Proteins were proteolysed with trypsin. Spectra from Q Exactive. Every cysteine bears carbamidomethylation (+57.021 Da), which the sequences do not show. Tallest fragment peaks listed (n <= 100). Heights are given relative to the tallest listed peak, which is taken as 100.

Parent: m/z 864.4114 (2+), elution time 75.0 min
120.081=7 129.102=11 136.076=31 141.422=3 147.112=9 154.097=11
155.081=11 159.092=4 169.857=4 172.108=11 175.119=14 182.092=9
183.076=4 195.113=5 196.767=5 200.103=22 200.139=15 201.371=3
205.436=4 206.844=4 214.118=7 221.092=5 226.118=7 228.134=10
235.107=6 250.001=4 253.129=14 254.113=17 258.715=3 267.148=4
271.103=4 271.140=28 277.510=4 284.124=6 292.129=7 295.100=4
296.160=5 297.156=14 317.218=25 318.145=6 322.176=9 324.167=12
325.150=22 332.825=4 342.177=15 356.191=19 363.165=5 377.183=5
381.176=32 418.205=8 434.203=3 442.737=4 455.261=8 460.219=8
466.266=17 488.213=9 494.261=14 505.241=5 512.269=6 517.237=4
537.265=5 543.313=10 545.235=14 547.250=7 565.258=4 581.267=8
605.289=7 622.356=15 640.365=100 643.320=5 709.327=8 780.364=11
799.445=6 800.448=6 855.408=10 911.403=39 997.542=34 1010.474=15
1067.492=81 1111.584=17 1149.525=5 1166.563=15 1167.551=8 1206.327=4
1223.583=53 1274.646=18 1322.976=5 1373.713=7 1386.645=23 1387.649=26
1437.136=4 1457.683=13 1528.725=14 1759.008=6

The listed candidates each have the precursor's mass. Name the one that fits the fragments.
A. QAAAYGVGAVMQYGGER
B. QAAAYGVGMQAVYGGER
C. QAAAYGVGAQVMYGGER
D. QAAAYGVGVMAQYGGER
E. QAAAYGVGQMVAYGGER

D (QAAAYGVGVMAQYGGER). Per candidate, the matched b and y ions number 15 for A, 14 for B, 14 for C, 17 for D and 14 for E.

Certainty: 0.99
Interpreted peaks:
immonium Y: 136.076
a2: 172.108
y1: 175.119
b2-H2O: 182.092
b2-NH3: 183.076
b2: 200.103
int. AAA: 214.118
int. YG: 221.092
int. AY: 235.107
b3-H2O: 253.129
b3-NH3: 254.113
b3: 271.140
int. QY: 292.129
b4-H2O: 324.167
b4-NH3: 325.150
b4: 342.177
int. AQY: 363.165
int. AAAY: 377.183
y4: 418.205
b5-NH3: 488.213
b5: 505.241
b6-NH3: 545.235
y5: 581.267
b7-H2O: 643.320
y6: 709.327
y7: 780.364
prec-H2O(2+): 855.408
y8: 911.403
y9: 1010.474
y10: 1067.492
y11-NH3: 1149.525
y11: 1166.563
y12: 1223.583
y13: 1386.645
y13 isotope: 1387.649
y14: 1457.683
y15: 1528.725